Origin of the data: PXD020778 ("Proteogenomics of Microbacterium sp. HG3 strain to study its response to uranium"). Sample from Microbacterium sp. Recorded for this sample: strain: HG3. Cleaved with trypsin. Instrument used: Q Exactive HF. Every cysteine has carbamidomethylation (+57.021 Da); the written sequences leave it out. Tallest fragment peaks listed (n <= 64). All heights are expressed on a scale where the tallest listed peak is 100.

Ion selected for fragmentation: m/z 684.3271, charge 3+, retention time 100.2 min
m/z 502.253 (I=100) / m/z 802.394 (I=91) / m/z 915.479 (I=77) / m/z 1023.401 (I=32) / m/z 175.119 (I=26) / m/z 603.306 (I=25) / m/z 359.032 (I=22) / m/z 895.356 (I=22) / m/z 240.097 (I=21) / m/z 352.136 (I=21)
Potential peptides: {"M(+15.99)GFAEDVEQILAQTPEEK": "fairly high"}
Modifications: oxidation on M1 | Formula: C88H139N21O33S | Calculated monoisotopic mass: 2049.9565 Da | Mass error: +1.5 ppm | Bond coverage: 7 of 17 | Order taken from the database: M1-F3, A4-E8, A12-Q13, P15-K18
Annotation:
m/z 502.253 (I=100) y_4 / m/z 802.394 (I=91) y_7 / m/z 915.479 (I=77) y_8 / m/z 1023.401 (I=32) b_9 / m/z 175.119 (I=26) unknown / m/z 603.306 (I=25) y_5 / m/z 359.032 (I=22) unknown / m/z 895.356 (I=22) b_8 / m/z 240.097 (I=21) unknown / m/z 352.136 (I=21) b_3